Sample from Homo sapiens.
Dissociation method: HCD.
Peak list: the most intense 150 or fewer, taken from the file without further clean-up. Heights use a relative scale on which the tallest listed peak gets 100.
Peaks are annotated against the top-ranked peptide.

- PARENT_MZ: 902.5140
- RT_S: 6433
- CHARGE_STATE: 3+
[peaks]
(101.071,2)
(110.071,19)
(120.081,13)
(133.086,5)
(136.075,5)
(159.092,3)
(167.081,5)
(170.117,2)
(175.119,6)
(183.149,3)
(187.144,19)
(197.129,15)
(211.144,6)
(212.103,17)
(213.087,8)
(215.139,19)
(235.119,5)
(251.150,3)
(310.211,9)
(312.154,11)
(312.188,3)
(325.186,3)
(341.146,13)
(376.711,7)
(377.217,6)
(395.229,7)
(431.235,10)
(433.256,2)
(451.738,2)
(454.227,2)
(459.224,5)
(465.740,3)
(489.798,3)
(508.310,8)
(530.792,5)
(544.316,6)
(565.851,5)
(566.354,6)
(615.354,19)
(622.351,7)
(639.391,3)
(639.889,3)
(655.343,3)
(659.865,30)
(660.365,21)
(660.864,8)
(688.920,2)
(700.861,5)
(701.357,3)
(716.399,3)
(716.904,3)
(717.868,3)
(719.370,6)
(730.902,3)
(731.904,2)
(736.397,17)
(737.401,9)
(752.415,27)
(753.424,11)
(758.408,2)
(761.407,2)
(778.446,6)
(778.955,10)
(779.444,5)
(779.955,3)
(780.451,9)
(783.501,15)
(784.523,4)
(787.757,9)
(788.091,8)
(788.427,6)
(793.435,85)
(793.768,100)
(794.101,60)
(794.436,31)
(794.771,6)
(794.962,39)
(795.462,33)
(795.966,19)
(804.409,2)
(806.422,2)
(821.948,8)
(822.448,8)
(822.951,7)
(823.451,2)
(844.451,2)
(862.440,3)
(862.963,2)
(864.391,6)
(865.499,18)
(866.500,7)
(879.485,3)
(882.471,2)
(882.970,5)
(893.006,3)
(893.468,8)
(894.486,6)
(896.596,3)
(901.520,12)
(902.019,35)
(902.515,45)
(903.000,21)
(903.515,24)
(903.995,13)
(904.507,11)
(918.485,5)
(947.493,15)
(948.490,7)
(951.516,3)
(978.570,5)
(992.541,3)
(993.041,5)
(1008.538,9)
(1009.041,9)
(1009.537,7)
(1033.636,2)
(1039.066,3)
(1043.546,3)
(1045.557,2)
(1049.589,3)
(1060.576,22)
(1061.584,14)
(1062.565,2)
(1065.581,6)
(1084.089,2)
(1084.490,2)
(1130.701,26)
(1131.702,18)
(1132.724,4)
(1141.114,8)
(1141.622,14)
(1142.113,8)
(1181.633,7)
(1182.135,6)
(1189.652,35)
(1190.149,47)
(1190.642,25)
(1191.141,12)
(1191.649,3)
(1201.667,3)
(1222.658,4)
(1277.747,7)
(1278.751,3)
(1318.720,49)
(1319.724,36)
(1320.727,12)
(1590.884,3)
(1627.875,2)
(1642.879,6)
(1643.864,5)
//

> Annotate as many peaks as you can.
101.071 imm. Q | 110.071 imm. H | 175.119 y1 | 187.144 a2 | 197.129 b2-H2O | 215.139 b2 | 310.211 b3-H2O | 325.186 internal PNI | 341.146 internal PNE | 376.711 y7^2+ | 377.217 y7^2+ iso1 | 395.229 internal IPPS | 431.235 y4 | 433.256 y8^2+ | 454.227 internal IPNE | 489.798 y9^2+ | 508.310 internal PPSIL | 544.316 y5 | 615.354 y6 | 622.351 internal PPSILN | 659.865 y12^2+ | 660.365 y12^2+ iso1 | 660.864 y12^2+ iso2 | 716.399 y13^2+ | 716.904 y13^2+ iso1 | 752.415 y7 | 753.424 y7 iso1 | 793.435 y22^3+ | 793.768 y22^3+ iso1 | 794.101 y22^3+ iso2 | 794.436 y22^3+ iso3 | 821.948 y15^2+ | 822.448 y15^2+ iso1 | 822.951 y15^2+ iso2 | 823.451 y15^2+ iso3 | 865.499 y8 | 866.500 y8 iso1 | 978.570 y9 | 992.541 y18^2+ | 993.041 y18^2+ iso1 | 1084.089 y20-NH3^2+ | 1141.114 y21^2+ | 1141.622 y21^2+ iso1 | 1189.652 y22^2+ | 1190.149 y22^2+ iso1 | 1190.642 y22^2+ iso2 | 1191.141 y22^2+ iso3 | 1318.720 y12 | 1319.724 y12 iso1 | 1320.727 y12 iso2 | 1642.879 y15

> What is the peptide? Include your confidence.
ITIPPSILNNPNIPNEIIHALQAGR
Reliability: 90%